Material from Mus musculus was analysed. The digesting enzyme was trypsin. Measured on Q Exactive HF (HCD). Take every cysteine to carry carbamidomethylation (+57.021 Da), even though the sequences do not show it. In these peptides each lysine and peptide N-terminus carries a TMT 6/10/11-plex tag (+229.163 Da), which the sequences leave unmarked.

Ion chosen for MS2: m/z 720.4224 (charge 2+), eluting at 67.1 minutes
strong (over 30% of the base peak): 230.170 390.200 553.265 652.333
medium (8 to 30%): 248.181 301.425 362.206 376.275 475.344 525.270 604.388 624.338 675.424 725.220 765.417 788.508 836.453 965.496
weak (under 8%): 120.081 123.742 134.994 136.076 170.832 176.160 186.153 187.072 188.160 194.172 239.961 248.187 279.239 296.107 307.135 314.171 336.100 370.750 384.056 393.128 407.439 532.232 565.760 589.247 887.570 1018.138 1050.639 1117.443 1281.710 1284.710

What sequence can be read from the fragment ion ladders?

A neutral mass of 1438.830 Da follows from the precursor at m/z 720.4224 with charge 2+.

y ladder, starting at 19.018 for water plus a proton, read from the C-terminus:
y1 376.275: +357.257 = K(+229.16)
y2 475.344: +99.069 = V
y3 604.388: +129.044 = E
y4 675.424: +71.036 = A
y5 788.508: +113.084 = L/I
y6 887.570: +99.062 = V
y7 1050.639: +163.069 = Y
Last y ion to whole peptide (MH+): 389.20 = C(+57.02) with the terminal +229.16

b ladder (N-terminus first), start = proton (1.007):
b1 390.200: +389.193 = C(+57.02) with the terminal +229.16
b2 553.265: +163.065 = Y
b3 652.333: +99.068 = V
b4 765.417: +113.084 = L/I
b5 836.453: +71.036 = A
b6 965.496: +129.043 = E
The gap from the last b ion to the whole peptide (MH+, less water) is 456.33, which corresponds to a gap (could be K(+229.16) + V, in either order)

We match the spectrum to CYVLAEVK, calculated mass 1438.826 Da. The ladders do not distinguish L from I.

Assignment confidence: 0.99
Ion assignments: 376.275 y1 +K, 475.344 y2 +V, 604.388 y3 +E, 675.424 y4 +A, 788.508 y5 +L, 887.570 y6 +V, 1050.639 y7 +Y, 390.200 b1 +C, 553.265 b2 +Y, 652.333 b3 +V, 765.417 b4 +L, 836.453 b5 +A, 965.496 b6 +E, 362.206 a1, 525.270 a2, 624.338 a3, 314.171 internal-LAE, 136.076 Y immonium, 230.170 tag ion